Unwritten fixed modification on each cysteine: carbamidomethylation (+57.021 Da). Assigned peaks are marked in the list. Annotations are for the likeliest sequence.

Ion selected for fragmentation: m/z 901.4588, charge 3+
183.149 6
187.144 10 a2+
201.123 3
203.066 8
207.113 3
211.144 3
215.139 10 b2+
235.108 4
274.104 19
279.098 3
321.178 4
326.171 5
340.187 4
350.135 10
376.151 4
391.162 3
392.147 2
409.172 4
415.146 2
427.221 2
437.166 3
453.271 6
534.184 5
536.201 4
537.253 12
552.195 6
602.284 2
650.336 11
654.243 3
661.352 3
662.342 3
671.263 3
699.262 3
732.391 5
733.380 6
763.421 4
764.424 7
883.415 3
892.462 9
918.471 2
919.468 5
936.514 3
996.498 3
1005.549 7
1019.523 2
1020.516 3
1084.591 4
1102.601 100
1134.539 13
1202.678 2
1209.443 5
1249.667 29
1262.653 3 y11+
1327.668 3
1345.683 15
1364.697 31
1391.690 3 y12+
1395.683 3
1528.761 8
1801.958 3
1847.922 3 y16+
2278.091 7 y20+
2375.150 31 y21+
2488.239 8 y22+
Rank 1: TILPSDDLSQQLETEESKVEEALK
How sure: probable, 90%
Competing matches: none found
Calculated monoisotopic mass: 2701.3546 Da
Precursor error: +0.0 ppm
Matched intensity: 15%
Organism: Saccharomyces cerevisiae
Measured neutral mass: 2701.355 Da
Order taken from the database: T1-I2, S5-L8, S9-L12, T14-K24

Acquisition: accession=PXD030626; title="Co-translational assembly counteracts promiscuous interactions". Source organism: Saccharomyces cerevisiae. The proteins were cleaved with trypsin. Instrument: Orbitrap Fusion Lumos. Where isotope peaks gave a fragment's charge, it was converted to its singly charged m/z.